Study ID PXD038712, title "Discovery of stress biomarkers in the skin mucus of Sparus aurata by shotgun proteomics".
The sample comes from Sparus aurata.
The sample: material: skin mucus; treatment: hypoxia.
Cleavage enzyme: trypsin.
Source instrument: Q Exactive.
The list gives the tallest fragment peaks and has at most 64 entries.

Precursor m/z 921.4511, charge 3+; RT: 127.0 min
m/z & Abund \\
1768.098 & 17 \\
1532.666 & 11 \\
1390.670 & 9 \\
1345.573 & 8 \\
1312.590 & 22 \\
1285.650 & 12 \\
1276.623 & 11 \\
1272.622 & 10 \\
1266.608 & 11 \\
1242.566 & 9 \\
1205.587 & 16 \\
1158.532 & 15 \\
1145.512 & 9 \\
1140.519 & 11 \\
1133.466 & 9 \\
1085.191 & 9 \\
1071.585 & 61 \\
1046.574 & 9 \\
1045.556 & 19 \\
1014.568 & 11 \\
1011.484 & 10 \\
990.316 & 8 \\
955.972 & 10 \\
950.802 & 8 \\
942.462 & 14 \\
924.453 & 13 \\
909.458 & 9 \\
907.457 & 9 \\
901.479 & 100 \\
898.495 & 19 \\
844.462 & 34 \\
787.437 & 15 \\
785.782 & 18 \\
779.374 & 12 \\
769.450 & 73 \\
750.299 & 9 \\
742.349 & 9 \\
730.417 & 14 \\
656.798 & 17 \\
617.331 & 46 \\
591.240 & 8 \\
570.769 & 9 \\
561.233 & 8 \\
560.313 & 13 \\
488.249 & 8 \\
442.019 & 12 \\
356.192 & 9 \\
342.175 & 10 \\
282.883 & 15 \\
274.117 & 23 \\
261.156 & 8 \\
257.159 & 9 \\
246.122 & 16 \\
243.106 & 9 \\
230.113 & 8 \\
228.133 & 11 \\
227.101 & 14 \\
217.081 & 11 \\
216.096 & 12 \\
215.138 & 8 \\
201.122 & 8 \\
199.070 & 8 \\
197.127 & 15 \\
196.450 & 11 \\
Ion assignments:
y7: 769.450
y8 +E: 898.495
y9 +F: 1045.556
y10 +C(cam): 1205.587
y11 +A: 1276.623
y12 +N: 1390.670
b6: 742.349
b8 +TV: 942.462
b10 +SE: 1158.532
b14^2+: 779.374
b8-H2O: 924.453
b9-H2O: 1011.484
b10-H2O: 1140.519
b10-H2O^2+: 570.769
int NQL: 356.192
ID: AYHEQLTVSEITNAC(cam)FEPANQLVK
Confidence in the match: 90%
Theoretical neutral mass: 2761.3381 Da
Intensity explained: 25%
Observed mass: 2761.331 Da